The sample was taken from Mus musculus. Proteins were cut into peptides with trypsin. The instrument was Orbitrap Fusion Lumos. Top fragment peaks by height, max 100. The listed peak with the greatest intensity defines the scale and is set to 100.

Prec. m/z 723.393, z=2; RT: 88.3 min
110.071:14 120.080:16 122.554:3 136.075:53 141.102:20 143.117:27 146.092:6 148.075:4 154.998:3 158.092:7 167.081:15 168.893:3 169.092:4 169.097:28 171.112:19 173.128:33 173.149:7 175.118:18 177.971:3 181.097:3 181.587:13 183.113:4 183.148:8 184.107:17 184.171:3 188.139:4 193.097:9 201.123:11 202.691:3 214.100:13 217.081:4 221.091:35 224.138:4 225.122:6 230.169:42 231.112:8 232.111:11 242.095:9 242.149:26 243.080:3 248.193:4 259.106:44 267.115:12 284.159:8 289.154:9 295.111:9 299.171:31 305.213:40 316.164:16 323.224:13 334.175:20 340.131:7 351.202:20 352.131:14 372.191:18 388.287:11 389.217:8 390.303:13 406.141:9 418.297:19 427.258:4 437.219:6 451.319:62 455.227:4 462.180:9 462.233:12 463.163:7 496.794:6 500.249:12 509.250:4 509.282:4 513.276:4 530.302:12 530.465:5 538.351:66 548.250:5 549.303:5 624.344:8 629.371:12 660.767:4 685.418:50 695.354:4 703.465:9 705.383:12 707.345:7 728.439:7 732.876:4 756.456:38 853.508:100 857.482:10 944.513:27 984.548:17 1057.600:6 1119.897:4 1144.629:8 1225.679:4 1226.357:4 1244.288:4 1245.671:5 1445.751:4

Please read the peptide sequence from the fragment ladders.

The neutral mass is 1444.771 Da for the 2+ precursor at m/z 723.393.

y ions: C-terminus first, starting mass water plus a proton (19.018):
y1 451.319: +432.301 = K(+304.21)
y2 538.351: +87.032 = S
y3 685.418: +147.067 = F
y4 756.456: +71.038 = A
y5 853.508: +97.052 = P
y6 984.548: +131.040 = M
y8 1225.679: +241.131 = maybe L/I + Q; order not shown
From the final y ion to the whole peptide (MH+): 220.10 = maybe G + Y; order not shown

Starting from a proton (1.007), the b series reads from the N-terminus:
b2 221.091: +220.084 = maybe G + Y; order not shown
b3 334.175: +113.084 = L/I
b4 462.233: +128.058 = Q

From these steps alone: [220.084]LQMPAFSK(+304.21). I and L are not distinguished.

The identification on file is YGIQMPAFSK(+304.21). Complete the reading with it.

YG weighs 220.085, for the gap of 220.084.
The peptide's calculated mass is 1444.771 Da.

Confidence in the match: 0.99
Peaks accounted for: immonium F (120.08), immonium Y (136.08), a2 (193.10), b2 (221.09), internal GIQ (299.17), whole tag (305.21), b3-H2O (316.16), b3 (334.18), y5^2 (427.26), y1 (451.32), b4 (462.23), y2 (538.35), y3 (685.42), y4 (756.46), y5 (853.51), y6 (984.55), y8 (1225.68)